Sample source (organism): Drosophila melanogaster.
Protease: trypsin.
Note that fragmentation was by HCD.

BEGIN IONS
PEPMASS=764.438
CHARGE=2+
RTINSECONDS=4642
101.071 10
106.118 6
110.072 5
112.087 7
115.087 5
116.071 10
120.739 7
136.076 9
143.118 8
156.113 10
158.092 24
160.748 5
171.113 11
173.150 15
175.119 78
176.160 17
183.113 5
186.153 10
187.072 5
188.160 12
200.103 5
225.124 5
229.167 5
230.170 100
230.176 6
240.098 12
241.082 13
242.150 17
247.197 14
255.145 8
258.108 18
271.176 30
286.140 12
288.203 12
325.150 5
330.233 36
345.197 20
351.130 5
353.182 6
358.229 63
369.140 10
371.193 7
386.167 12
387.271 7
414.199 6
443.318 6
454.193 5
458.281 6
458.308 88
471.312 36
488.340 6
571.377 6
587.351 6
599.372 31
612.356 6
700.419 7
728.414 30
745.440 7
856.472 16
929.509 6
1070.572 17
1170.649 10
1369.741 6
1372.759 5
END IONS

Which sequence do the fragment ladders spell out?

A precursor at m/z 764.438 with charge 2+ means a neutral mass of 1526.861 Da.

With water plus a proton (19.018) as the starting point, the y ladder from the C-terminus reads:
y1 175.119: +156.101 = R
y2 288.203: +113.084 = L/I
y3 387.271: +99.068 = V
y4 458.308: +71.037 = A
y? 929.509: +471.201 = a gap of unknown composition
y? 1170.649: +241.140 = a mass that would fit L/I + Q
Mass difference, last y ion to MH+: 357.22 = Q with the terminal +229.16

b series from the N-terminal end, starting value H+ (1.007):
b1 358.229: +357.222 = Q with the terminal +229.16
b2 471.312: +113.083 = L/I
b3 599.372: +128.060 = Q
b4 728.414: +129.042 = E
b5 856.472: +128.058 = Q
b7 1070.572: +214.100 = a mass that would fit D + V

Sequence with mass gaps: [TMT6plex]-QLQEQ(214.100 Da)AVLR. L is written for L/I.

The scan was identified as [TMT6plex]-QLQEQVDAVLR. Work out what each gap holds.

VD weighs 214.095, for the gap of 214.100.
Its calculated mass is 1526.862 Da, and the precursor gives 1526.861.

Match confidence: 0.99
Fragment matches: 175.119: y1, 288.203: y2, 387.271: y3, 458.308: y4, 929.509: y8, 1170.649: y10, 358.229: b1, 471.312: b2, 599.372: b3, 728.414: b4, 856.472: b5, 1070.572: b7, 158.092: y1-NH3, 271.176: y2-NH3, 330.233: a1, 443.318: a2, 571.377: a3, 700.419: a4, 143.118: int. AV-CO, 171.113: int. AV, 187.072: int. DA, 240.098: int. QE-H2O, 242.150: int. LQ, 258.108: int. QE, 286.140: int. VDA, 353.182: int. LQE-H2O, 371.193: int. LQE, 386.167: int. QEQ, 414.199: int. QVDA, 101.071: imm. Q, 112.087: imm. R-NH3, 230.170: intact tag